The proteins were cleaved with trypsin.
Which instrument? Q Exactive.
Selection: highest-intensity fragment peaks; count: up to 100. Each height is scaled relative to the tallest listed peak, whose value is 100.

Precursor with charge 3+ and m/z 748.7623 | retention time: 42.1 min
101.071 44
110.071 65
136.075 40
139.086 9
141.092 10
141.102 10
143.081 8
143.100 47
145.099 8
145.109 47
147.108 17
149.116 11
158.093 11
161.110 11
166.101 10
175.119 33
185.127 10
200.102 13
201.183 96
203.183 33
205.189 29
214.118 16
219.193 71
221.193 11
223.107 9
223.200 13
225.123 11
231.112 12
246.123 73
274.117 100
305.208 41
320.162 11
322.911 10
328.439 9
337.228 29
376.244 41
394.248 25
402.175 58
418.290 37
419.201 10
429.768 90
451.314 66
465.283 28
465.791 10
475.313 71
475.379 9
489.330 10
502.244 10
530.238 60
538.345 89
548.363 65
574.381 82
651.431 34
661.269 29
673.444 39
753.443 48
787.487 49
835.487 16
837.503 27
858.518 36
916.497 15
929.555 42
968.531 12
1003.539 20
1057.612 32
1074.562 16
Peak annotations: y(1) +K(+304.21) (451.314), y(2) +S (538.345), y(4) +SQ (753.443), y(5) +Y (916.497), y(6) +S (1003.539), y(7) +A (1074.562), b(1) +(+304.21)-A (376.244), b(2) +V (475.313), b(3) +V (574.381), b(4) +V (673.444), b(5) +N (787.487), b(6) +A (858.518), b(7) +A (929.555), b(8) +Q (1057.612), immonium Q (101.071), immonium Y (136.075), tag ion (305.208)
Top hit: (+304.21)-AVVVNAAQLASYSQSK(+304.21)
ID confidence: secure
Modifications: an iTRAQ 8-plex tag on the N-terminus and an iTRAQ 8-plex tag on K16 | Mass error: -3.8 ppm | Intensity explained: 36% | Backbone bonds with an ion: 14 of 15 | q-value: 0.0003 | Observed mass: 2243.265 Da